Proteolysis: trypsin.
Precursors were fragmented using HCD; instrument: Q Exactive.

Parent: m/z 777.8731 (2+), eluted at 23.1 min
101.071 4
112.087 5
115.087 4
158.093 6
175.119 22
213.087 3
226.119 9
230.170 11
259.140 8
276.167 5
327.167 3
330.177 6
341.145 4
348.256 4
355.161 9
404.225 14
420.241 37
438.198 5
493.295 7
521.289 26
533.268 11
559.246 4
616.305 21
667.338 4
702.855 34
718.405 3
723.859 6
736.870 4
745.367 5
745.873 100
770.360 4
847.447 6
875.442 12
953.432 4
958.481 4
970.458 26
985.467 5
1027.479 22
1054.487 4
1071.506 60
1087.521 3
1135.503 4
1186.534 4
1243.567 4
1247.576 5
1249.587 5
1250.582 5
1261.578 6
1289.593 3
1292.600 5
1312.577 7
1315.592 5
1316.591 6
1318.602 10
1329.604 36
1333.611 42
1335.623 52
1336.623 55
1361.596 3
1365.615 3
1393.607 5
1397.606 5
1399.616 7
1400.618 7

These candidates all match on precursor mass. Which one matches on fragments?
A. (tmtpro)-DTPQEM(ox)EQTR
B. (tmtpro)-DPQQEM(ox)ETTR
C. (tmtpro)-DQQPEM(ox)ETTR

Which one? A, (tmtpro)-DTPQEM(ox)EQTR.

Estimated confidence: confident
Ions assigned: 101.071 imm Q, 112.087 imm R-NH3, 158.093 y1-NH3, 175.119 y1, 259.140 y2-NH3, 276.167 y2, 404.225 y3, 420.241 b1, 493.295 a2, 521.289 b2, 533.268 y4, 559.246 y9-H2O^2, 616.305 y5-CH4SO, 745.873 prec-CH4SO^2, 847.447 a5, 875.442 b5, 958.481 b6-CH4SO, 970.458 y8-CH4SO, 1071.506 y9-CH4SO, 1087.521 b7-CH4SO, 1135.503 y9, 1261.578 b8-H2O